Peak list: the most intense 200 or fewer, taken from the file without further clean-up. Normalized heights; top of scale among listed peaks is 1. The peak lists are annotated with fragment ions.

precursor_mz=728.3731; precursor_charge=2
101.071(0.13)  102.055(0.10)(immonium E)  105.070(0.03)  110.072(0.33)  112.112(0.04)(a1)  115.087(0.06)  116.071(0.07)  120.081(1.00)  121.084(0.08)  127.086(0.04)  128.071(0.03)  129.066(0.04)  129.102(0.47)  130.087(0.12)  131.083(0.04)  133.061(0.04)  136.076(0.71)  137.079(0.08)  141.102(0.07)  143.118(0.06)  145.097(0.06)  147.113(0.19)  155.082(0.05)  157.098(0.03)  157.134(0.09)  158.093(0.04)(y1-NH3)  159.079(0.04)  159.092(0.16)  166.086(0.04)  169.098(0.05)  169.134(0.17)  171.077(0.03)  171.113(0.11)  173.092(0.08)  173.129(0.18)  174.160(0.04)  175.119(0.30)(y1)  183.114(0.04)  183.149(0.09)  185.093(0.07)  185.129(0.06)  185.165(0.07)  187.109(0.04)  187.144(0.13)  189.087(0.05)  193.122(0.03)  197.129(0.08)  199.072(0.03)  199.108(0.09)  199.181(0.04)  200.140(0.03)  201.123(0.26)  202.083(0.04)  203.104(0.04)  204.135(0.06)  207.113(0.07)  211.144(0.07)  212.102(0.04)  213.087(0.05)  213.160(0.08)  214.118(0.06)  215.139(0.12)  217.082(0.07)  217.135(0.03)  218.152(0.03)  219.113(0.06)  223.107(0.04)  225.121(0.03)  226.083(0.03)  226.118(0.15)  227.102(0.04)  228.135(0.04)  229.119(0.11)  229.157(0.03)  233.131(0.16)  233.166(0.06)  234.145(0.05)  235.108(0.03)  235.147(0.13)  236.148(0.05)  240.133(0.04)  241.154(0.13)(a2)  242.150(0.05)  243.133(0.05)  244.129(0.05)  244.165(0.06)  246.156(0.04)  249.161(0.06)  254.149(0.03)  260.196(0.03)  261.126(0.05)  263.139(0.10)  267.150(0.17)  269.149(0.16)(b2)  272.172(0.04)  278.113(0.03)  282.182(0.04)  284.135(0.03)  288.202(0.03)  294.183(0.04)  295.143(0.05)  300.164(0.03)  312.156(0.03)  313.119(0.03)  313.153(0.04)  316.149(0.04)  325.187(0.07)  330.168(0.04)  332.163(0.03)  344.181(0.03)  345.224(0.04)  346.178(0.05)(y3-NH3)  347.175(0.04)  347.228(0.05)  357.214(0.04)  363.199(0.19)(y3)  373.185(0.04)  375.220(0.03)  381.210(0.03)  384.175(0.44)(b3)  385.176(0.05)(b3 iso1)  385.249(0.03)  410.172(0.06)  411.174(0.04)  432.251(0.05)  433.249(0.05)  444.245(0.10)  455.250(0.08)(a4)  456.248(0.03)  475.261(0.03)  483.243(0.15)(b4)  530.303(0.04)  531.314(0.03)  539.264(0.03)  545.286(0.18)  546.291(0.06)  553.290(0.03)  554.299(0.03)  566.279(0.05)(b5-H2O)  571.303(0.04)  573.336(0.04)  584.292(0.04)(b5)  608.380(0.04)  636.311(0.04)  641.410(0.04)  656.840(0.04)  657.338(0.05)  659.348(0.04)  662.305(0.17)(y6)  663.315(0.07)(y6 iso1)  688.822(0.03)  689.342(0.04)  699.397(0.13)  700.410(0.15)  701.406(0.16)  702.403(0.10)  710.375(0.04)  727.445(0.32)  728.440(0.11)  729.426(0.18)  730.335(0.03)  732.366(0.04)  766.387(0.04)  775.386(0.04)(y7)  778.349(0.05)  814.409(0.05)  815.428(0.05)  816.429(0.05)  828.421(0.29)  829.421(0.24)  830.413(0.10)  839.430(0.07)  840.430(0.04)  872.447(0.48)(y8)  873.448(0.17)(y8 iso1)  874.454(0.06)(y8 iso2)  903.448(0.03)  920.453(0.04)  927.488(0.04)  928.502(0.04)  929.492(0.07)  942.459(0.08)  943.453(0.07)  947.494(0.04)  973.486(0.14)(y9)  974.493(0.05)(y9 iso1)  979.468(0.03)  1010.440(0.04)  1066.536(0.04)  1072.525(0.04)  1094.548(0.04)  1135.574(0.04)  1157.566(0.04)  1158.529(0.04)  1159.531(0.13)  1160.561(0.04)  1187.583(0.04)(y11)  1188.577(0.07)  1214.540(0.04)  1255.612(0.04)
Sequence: (+26)-IEDVTPIPSDSTR [0.85]
Monoisotopic mass: 1454.7253 Da
Error: +4.4 ppm
Bond coverage: 8 of 12
Order not shown by the fragments: I1-E2, P8-D10, S11-T12

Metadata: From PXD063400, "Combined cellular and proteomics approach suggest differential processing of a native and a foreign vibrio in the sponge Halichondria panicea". Sample details: organism: Halichondria panicea; material: dissociated sponge cells. Proteins were digested with trypsin. The instrument was Q Exactive Plus, and the fragmentation method was HCD.